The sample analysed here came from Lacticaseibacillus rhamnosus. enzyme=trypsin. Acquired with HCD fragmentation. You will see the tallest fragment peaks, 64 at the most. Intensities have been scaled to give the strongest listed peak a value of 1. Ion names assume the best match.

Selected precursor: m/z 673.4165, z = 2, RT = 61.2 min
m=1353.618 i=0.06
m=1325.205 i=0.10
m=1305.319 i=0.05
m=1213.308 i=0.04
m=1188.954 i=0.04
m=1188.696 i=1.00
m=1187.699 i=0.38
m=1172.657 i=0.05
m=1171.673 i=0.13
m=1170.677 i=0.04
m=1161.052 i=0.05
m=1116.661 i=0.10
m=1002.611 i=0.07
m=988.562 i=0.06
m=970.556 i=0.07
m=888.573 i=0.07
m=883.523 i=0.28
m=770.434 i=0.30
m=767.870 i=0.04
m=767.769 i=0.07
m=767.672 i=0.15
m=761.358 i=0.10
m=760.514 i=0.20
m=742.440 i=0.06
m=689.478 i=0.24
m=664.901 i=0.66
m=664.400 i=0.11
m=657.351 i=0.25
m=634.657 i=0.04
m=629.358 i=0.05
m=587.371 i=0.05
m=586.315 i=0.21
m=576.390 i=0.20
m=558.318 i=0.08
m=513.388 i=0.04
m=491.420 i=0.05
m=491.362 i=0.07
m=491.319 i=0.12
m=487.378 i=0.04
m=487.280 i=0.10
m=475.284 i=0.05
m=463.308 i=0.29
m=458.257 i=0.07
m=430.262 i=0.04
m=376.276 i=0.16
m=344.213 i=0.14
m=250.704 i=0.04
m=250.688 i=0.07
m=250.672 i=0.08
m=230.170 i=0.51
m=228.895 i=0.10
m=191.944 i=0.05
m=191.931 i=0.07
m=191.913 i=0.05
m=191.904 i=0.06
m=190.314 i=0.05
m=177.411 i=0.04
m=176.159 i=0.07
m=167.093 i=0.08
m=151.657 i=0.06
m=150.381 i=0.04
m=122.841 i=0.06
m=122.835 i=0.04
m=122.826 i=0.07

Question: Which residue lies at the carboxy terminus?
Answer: Lysine, symbol K.

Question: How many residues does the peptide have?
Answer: Residues: 8.

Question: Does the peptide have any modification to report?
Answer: Yes, the peptide carries a TMT 6/10/11-plex tag on the N-terminus and a TMT 6/10/11-plex tag on K8.

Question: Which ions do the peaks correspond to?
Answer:
precursor-NH3++: 664.901
whole tag: 230.170
b5: 770.434
y2: 463.308
b6: 883.523
b4: 657.351
y4: 689.478
b3: 586.315
y5: 760.514
y3: 576.390
y1: 376.276
b1: 344.213
a3: 558.318
y7: 1002.611
b2: 458.257
b7: 970.556
y6: 888.573
a5: 742.440
a4: 629.358
a2: 430.262

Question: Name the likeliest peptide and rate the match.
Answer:
  (tmt)-NNQALISK(tmt) | 0.99

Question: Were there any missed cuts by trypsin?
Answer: The peptide contains none.

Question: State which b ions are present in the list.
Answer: b1, b2, b3, b4, b5, b6 and b7.